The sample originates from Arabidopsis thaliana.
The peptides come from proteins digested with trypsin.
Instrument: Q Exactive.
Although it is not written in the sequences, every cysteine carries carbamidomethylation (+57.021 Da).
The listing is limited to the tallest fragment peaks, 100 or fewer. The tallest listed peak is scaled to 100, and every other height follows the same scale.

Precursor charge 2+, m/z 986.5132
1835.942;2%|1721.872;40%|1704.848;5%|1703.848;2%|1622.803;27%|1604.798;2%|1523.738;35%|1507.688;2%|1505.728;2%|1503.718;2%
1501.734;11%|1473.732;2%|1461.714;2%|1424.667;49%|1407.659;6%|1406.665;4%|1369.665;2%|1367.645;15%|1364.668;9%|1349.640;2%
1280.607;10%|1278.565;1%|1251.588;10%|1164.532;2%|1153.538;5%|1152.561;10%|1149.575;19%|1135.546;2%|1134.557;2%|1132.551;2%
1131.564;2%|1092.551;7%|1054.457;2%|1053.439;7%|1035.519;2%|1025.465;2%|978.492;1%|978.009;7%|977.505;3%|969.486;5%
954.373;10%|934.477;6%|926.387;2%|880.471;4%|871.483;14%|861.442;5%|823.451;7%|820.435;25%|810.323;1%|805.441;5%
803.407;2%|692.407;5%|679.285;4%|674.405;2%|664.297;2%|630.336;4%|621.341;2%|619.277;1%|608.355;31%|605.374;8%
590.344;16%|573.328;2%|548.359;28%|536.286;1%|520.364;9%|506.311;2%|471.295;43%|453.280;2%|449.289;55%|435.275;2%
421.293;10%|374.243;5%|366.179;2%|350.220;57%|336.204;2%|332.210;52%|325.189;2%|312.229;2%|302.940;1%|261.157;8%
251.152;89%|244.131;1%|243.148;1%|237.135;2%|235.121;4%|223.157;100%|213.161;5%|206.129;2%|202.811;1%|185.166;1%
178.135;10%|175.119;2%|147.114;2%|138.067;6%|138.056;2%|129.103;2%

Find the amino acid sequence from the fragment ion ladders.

Charge 2+ and m/z 986.5132 put the neutral mass of the precursor at 1971.012 Da.

From the C-terminus, the y series, with water plus one proton (19.018) as its origin:
y1 147.114: +128.096 = K
y2 261.157: +114.043 = N
y3 374.243: +113.086 = L/I
y4 471.295: +97.052 = P
y5 608.355: +137.060 = H
y7 820.435: +212.080 = possibly D + P (order not shown)
y8 934.477: +114.042 = N
y9 1035.519: +101.042 = T
y10 1092.551: +57.032 = G
y11 1149.575: +57.024 = G
y12 1280.607: +131.032 = M
y13 1367.645: +87.038 = S
y14 1424.667: +57.022 = G
y15 1523.738: +99.071 = V
y16 1622.803: +99.065 = V
y17 1721.872: +99.069 = V
Gap from the last y ion to MH+: 250.15 = possibly H + L/I (order not shown)

Beginning at a proton (1.007), read the b ions from the N-terminus:
b2 251.152: +250.145 = possibly H + L/I (order not shown)
b3 350.220: +99.068 = V
b4 449.289: +99.069 = V
b5 548.359: +99.070 = V
b6 605.374: +57.015 = G
b7 692.407: +87.033 = S
b8 823.451: +131.044 = M
b9 880.471: +57.020 = G
b? 1364.668: +484.197 = an unresolved gap
b? 1501.734: +137.066 = H

That gives <250.145>VVVGSMGGTN<212.080>HPLNK; these steps do not settle the rest. L = Leu or Ile.

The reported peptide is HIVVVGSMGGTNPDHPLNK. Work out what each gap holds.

Gap 250.145 -> HI (250.143)
Gap 212.080 -> PD (212.080)
The whole peptide comes to 1971.000 Da, against 1971.012 measured.

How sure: confident, 99%
Explained peaks: 223.157 (a2) | 251.152 (b2) | 350.220 (b3) | 449.289 (b4) | 332.210 (b3-H2O) | 1424.667 (y14) | 471.295 (y4) | 1721.872 (y17) | 1523.738 (y15) | 608.355 (y5) | 548.359 (b5) | 1622.803 (y16) | 820.435 (y7) | 1149.575 (y11) | 1367.645 (y13) | 1501.734 (b15) | 1280.607 (y12) | 421.293 (a4) | 520.364 (a5) | 1364.668 (b14) | 605.374 (b6) | 261.157 (y2) | 978.009 (p-NH3++) | 823.451 (b8) | 1092.551 (y10) | 934.477 (y8) | 1407.659 (y14-NH3) | 1704.848 (y17-NH3) | 692.407 (b7) | 213.161 (int(IV)) | 805.441 (b8-H2O) | 861.442 (y17++) | 374.243 (y3) | 235.121 (int(HP)) | 1406.665 (y14-H2O) | 880.471 (b9) | 977.505 (p-H2O++) | 1505.728 (y15-H2O) | 1473.732 (a15) | 674.405 (b7-H2O) | 129.103 (y1-H2O) | 1703.848 (y17-H2O) | 1132.551 (y11-NH3) | 1604.798 (y16-H2O) | 312.229 (int(IVV)) | 325.189 (int(PLN)) | 1035.519 (y9) | 1349.640 (y13-H2O) | 147.114 (y1) | 803.407 (y7-NH3) | 1135.546 (b12-NH3) | 1131.564 (y11-H2O) | 185.166 (int(IV-CO)) | 244.131 (y2-NH3) | 243.148 (y2-H2O)